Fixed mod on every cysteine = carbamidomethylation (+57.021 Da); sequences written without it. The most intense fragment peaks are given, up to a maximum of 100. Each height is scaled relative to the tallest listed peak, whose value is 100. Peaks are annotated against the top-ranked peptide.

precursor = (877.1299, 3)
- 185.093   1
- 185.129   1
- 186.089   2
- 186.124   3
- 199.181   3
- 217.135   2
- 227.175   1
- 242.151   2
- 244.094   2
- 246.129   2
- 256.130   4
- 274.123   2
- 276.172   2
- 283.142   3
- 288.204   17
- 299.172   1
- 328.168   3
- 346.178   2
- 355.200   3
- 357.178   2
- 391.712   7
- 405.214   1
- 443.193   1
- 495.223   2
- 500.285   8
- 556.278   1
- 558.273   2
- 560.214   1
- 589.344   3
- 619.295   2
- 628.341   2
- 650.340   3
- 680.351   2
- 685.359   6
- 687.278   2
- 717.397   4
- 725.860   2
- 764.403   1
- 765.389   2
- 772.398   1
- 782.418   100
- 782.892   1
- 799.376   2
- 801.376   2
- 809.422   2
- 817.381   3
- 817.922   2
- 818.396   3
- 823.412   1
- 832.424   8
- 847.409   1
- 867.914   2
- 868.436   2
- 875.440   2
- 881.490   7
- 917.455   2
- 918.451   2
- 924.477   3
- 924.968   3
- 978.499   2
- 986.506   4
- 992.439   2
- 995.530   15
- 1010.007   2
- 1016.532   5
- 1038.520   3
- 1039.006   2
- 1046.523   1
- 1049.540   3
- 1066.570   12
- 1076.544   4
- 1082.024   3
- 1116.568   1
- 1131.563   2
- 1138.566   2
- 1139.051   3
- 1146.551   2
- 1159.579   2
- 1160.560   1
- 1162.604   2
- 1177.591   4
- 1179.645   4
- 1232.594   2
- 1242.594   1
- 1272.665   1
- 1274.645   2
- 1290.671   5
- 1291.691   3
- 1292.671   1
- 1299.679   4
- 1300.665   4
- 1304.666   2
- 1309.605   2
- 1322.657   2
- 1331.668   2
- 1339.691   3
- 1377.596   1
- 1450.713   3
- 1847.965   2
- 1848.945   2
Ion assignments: y7 = 782.418; y2 = 288.204; y9 = 995.530; y10 = 1066.570; b7 = 832.424; y4 = 500.285; y8 = 881.490; y7++ = 391.712; y6 = 685.359; b11 = 1290.671; b6 = 717.397; y11 = 1179.645; b9 = 1076.544; b10 = 1177.591; internal PGQ = 283.142; y10-NH3 = 1049.540; b12 = 1450.713; b5 = 589.344; internal PFT-H2O = 328.168; y12 = 1339.691; b16++ = 924.477; internal LC = 274.123; y9-NH3 = 978.499; b12++ = 725.860; internal PFT = 346.178; internal LQD = 357.178; y7-NH3 = 765.389; y12-NH3 = 1322.657; b2 = 276.172; internal LC-CO = 246.129; b10-H2O = 1159.579; y5 = 628.341; internal PGQPD = 495.223; internal QD = 244.094; internal AN = 186.089; internal PFTLC = 619.295; b16 = 1847.965; b14++ = 817.922; internal LQ = 242.151; b3 = 405.214; y7-H2O = 764.403; b11-H2O = 1272.665; internal LAN = 299.172; b10-NH3 = 1160.560; internal AL = 185.129
Candidate: FKEALQDPFTLCLANVPGQPDLR (very high, 99%)
Explained intensity: 69%; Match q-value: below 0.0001; Source protein: Protein KHNYN (KHNYN, O15037); Protein positions: 416-438; Protein's organism: Homo sapiens; Measured neutral mass: 2628.368 Da; Residues whose order the peaks leave open: F1-K2, A4-L5, P8-F9, P20-D21, L22-R23

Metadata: Organism of origin: Homo sapiens. The study asks how tyrosine phosphorylation of RIPK1 regulates TNF-induced cell death and inflammation. For the proteomics part, Flag-tagged human RIPK1 was overexpressed in HEK293T cells and immunoprecipitated to identify associated proteins, including candidate kinases, by LC-MS/MS of excised gel bands. Experimental condition: strain: HEK293T; material: cells; genotype: overexpression of Flag-tagged human RIPK1; treatment: anti-Flag pull-down of Flag-RIPK1; extract: anti-Flag immunoprecipitate, in-gel tryptic digest. Peptides were produced with trypsin as the protease. Data were collected with HCD fragmentation on Orbitrap Fusion.